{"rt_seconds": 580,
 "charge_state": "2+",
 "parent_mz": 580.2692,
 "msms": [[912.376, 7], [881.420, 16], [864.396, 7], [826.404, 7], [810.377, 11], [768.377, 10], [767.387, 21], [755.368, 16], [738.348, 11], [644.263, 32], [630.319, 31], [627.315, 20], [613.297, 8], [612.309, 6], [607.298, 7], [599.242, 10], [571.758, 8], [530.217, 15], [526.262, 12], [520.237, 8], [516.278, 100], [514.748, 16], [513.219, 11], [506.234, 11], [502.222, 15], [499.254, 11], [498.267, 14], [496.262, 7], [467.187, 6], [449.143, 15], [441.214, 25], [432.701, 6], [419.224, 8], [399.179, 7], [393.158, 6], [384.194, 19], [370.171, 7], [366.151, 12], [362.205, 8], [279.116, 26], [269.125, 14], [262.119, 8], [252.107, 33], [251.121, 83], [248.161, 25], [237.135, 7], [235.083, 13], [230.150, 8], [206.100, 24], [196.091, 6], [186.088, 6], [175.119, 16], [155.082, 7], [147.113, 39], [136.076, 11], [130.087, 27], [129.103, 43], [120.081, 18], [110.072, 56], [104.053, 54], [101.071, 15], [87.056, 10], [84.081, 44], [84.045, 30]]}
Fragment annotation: immonium K-NH3 (84.081); immonium N (87.056); immonium M (104.053); immonium H (110.072); immonium F (120.081); y(1)-H2O (129.103); y(1)-NH3 (130.087); y(1) (147.113); PG internal (155.082); y(2)-H2O (230.150); y(2) (248.161); a(2) (251.121); NH internal (252.107); FN internal (262.119); NPG internal (269.125); b(2) (279.116); y(3) (362.205); NHN internal (366.151); PGNT internal (370.171); y(7)++ (384.194); b(3) (393.158); FNH internal (399.179); y(4) (419.224); y(8)-NH3++ (432.701); y(8)++ (441.214); y(5)-H2O (498.267); y(5)-NH3 (499.254); a(4) (502.222); y(9)-NH3++ (506.234); FNHN internal (513.219); y(9)++ (514.748); y(5) (516.278); b(4) (530.217); prec-NH3++ (571.758); y(6)-H2O (612.309); y(6)-NH3 (613.297); y(6) (630.319); b(5) (644.263); y(7) (767.387); y(8)-NH3 (864.396); y(8) (881.420); b(8) (912.376)
Top hit: MFNHNPGNTK (prob. 0.99)
PTMs: none | Chemical formula: C49H74N16O15S | Calculated mass: 1158.5240 Da | Mass error: -0.2 ppm | Backbone bonds with an ion: 9 of 9 | Measured neutral mass: 1158.524 Da | Order taken from the database: none

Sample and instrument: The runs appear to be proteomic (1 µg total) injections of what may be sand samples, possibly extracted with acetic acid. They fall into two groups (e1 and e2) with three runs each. Proteins were proteolysed with trypsin. Fragmentation was done with HCD.